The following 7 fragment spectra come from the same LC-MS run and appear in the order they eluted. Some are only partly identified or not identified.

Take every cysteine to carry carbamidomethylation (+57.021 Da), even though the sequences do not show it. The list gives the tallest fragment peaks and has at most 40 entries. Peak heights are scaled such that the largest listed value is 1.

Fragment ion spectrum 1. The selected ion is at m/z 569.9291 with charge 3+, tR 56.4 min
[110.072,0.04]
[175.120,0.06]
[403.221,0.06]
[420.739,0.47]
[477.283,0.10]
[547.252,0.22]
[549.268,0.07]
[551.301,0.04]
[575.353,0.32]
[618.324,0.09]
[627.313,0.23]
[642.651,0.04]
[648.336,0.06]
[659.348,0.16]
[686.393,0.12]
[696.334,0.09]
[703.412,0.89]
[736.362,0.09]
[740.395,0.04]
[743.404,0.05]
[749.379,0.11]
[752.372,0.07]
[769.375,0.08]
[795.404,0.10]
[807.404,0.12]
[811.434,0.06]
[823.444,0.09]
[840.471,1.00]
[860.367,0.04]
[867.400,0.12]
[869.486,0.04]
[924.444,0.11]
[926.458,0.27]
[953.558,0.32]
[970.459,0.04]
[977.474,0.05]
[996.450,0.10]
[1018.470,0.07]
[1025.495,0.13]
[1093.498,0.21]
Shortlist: {"EQQDLPEDHYGTFK at M+1": "probable"}
Fragment annotation:
752.37,y(6)
867.40,y(7)
996.45,y(8)
1093.50,y(9)
547.25,y(9)++
110.07,H immonium

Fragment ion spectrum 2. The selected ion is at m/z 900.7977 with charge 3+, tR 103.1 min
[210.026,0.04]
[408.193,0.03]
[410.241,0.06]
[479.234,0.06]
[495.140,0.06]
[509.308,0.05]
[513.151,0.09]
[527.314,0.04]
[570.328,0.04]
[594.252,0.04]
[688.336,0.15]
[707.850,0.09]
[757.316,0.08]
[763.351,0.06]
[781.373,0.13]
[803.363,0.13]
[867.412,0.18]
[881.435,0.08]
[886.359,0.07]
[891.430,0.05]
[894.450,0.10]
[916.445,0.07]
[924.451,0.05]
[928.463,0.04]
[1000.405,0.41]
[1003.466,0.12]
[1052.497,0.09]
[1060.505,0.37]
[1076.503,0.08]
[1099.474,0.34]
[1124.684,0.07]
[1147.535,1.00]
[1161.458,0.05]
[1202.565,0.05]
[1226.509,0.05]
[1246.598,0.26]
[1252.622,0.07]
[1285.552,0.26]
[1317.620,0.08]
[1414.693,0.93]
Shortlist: {"AVAVSVVSAAASGSQPAVSGSLDEQQQR at M+1": "probable"}
Fragment annotation:
688.34,y(5)
803.36,y(6)
916.45,y(7)
1003.47,y(8)
1060.51,y(9)
1147.54,y(10)
1246.60,y(11)
1317.62,y(12)
1414.69,y(13)
707.85,y(13)++
527.31,b(6)
763.35,y(14)-NH3++
410.24,b(5)-H2O
509.31,b(6)-H2O
894.45,parent-H2O+++

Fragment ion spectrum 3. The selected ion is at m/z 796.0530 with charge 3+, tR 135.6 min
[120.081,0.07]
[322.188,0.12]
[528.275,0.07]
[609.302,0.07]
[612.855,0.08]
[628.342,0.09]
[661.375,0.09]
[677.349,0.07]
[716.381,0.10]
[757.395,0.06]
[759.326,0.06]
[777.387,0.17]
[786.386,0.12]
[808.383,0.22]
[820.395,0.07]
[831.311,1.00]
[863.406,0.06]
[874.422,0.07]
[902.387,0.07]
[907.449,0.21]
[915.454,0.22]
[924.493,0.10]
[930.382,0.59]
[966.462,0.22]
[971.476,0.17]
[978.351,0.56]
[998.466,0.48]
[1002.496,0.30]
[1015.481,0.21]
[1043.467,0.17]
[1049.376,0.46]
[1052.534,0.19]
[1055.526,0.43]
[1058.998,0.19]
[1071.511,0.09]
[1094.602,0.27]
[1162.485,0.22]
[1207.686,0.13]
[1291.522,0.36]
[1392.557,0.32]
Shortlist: {"GAFIYEM[+15.9949]GDHGGLLVMADDTKK at M+2": "possible"}
Fragment annotation:
677.35,y(6)
808.38,y(7)
907.45,y(8)
998.47,y(18)++
966.46,y(18)-CH4SO++
120.08,F immonium

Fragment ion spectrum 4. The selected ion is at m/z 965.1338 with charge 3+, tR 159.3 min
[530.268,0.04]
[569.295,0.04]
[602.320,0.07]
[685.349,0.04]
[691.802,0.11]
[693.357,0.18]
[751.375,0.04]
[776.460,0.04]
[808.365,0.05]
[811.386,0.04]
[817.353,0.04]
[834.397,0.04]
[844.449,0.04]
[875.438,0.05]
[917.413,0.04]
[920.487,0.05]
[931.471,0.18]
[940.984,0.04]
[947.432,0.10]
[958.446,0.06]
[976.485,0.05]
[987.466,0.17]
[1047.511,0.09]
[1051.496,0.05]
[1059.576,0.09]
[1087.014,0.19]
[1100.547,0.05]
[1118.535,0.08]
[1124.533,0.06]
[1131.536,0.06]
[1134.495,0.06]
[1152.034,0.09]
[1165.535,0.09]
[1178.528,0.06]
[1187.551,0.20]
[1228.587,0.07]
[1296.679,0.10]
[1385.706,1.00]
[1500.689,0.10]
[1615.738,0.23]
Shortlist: {"AALTYAEAQNMIDDPNDKSELAENLR at M+1": "probable"}
Fragment annotation:
602.32,y(5)
844.45,y(7)
931.47,y(8)
1059.58,y(9)
1385.71,y(12)
693.36,y(12)++
1615.74,y(14)
808.37,y(14)++
987.47,y(17)++
1051.50,y(18)++
1087.01,y(19)++
1178.53,y(21)-NH3++

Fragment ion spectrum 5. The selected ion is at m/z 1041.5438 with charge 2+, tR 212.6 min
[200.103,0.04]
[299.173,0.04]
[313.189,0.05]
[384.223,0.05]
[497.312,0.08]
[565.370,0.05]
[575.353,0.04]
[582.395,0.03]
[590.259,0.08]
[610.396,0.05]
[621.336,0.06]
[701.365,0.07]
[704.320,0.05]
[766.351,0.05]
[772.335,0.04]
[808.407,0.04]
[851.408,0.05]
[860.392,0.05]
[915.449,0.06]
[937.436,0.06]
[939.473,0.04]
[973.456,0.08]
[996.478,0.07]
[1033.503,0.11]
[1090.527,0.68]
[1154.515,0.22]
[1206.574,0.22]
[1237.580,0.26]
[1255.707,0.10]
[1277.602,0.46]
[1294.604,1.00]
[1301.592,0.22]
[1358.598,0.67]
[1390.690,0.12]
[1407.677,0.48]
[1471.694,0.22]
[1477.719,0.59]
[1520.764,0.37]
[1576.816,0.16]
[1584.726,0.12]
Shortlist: {"IAQLALLGFGTSGSGESGM[+15.9949]LR at M+1": "probable"}
Fragment annotation:
1154.52,y(12)
1301.59,y(13)
1358.60,y(14)
1471.69,y(15)
313.19,b(3)
497.31,b(5)
610.40,b(6)
701.37,y(7)-CH4SO
1033.50,y(11)-CH4SO
1237.58,y(13)-CH4SO
1294.60,y(14)-CH4SO

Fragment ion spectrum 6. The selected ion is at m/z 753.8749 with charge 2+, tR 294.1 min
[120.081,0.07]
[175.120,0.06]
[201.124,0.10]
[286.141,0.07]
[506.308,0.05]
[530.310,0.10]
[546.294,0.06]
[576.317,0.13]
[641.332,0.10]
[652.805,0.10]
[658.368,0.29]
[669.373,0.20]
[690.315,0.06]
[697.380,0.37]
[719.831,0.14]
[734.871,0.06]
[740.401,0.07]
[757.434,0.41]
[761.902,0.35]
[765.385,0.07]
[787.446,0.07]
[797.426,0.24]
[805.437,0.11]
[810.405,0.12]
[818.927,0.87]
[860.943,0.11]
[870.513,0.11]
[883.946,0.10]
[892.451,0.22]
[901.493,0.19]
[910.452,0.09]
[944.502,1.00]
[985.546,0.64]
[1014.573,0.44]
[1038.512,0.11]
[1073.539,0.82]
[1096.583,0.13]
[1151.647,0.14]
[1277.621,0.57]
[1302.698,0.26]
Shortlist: {"DLGFEFQYLFAR at M+1": "confident"}
Fragment annotation:
175.12,y(1)
506.31,y(4)
669.37,y(5)
797.43,y(6)
944.50,y(7)
1073.54,y(8)
1277.62,y(10)
286.14,b(3)
201.12,a(2)
120.08,F immonium

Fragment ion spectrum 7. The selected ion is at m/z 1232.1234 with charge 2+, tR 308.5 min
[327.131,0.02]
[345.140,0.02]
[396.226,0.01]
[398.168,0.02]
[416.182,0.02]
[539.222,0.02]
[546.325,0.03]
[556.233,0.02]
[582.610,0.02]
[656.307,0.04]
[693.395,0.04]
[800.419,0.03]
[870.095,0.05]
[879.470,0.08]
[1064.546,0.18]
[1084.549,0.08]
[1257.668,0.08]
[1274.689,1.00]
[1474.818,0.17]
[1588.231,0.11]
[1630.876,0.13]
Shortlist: {"GATDAADETGVSIPLGQWFANTLK at M+1": "probable"}
Fragment annotation:
546.33,y(5)
693.40,y(6)
879.47,y(7)
1064.55,y(9)
1274.69,y(11)
1474.82,y(13)
1630.88,y(15)
345.14,b(4)
416.18,b(5)
1257.67,y(11)-NH3
327.13,b(4)-H2O
398.17,b(5)-H2O
396.23,internal PLGQ

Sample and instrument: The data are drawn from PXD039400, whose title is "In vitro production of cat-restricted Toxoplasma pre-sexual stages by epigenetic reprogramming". Species in the dataset: Homo sapiens and Toxoplasma gondii RH. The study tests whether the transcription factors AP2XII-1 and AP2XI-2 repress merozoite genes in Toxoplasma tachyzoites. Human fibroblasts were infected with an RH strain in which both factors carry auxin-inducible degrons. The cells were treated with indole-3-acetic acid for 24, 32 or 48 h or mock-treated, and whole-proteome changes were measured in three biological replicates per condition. Experimental condition: strain: RH AP2XII-1 mAID / AP2XI-2 mAID; material: infected human foreskin fibroblast cells; genotype: AP2XII-1 and AP2XI-2 conditional double knockdown (auxin-inducible degron); treatment: indole-3-acetic acid (AP2 depletion); time: 48 h; medium: DMEM with 10% fetal bovine serum. Digest: trypsin. Acquired on Q Exactive HF.